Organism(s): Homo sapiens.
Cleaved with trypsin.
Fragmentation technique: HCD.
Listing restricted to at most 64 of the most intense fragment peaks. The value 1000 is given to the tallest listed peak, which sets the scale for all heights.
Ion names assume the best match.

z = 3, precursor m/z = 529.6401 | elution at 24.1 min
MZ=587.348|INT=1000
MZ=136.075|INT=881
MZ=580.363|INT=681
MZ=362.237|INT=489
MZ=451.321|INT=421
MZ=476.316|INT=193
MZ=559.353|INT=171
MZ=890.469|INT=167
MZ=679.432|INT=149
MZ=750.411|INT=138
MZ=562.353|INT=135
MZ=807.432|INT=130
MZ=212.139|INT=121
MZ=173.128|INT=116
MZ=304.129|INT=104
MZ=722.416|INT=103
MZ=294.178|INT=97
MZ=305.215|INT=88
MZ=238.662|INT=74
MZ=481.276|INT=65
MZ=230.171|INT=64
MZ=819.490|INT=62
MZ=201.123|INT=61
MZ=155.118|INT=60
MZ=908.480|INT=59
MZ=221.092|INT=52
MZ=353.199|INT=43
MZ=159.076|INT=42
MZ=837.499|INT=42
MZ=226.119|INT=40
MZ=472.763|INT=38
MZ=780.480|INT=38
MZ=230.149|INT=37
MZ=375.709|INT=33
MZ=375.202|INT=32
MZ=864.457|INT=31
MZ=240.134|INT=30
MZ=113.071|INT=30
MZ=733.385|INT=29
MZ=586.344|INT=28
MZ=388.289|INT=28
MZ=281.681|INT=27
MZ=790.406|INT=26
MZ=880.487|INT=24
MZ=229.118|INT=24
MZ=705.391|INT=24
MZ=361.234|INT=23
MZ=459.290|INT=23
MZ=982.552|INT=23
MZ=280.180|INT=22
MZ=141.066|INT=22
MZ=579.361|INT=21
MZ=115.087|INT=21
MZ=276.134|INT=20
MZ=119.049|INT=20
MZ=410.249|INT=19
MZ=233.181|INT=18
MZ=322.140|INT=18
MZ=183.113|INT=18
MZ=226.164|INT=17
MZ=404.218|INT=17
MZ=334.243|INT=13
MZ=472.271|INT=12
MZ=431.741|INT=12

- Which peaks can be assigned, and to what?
  * 587.348 = b3
* 136.075 = immonium Y
* 580.363 = y2
* 362.237 = b1
* 451.321 = y1
* 559.353 = a3
* 890.469 = b6-H2O
* 679.432 = y3
* 750.411 = b4
* 562.353 = y2-H2O
* 807.432 = b5
* 173.128 = int. TV-CO
* 304.129 = int. YGT-H2O
* 722.416 = a4
* 305.215 = cleaved tag
* 819.490 = y5-H2O
* 201.123 = int. TV
* 908.480 = b6
* 221.092 = int. YG
* 159.076 = int. GT
* 837.499 = y5
* 226.119 = int. PQ
* 780.480 = y4
* 733.385 = b4-NH3
* 281.681 = y2-H2O++
* 790.406 = b5-NH3
* 880.487 = a6
* 229.118 = int. VE
* 459.290 = b2
* 982.552 = y6-H2O
* 141.066 = int. GT-H2O
* 410.249 = y5-H2O++
* 322.140 = int. YGT
* 183.113 = int. TV-H2O
* 226.164 = y1++
* 334.243 = a1

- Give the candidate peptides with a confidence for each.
  (tmtpro)-GPQYGTVEK(tmtpro) [99%]

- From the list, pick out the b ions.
  b1, b2, b3, b4, b5 and b6.

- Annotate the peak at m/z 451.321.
  m/z 451.321 is labelled y1, which refers to the last residue (K), charge 1+.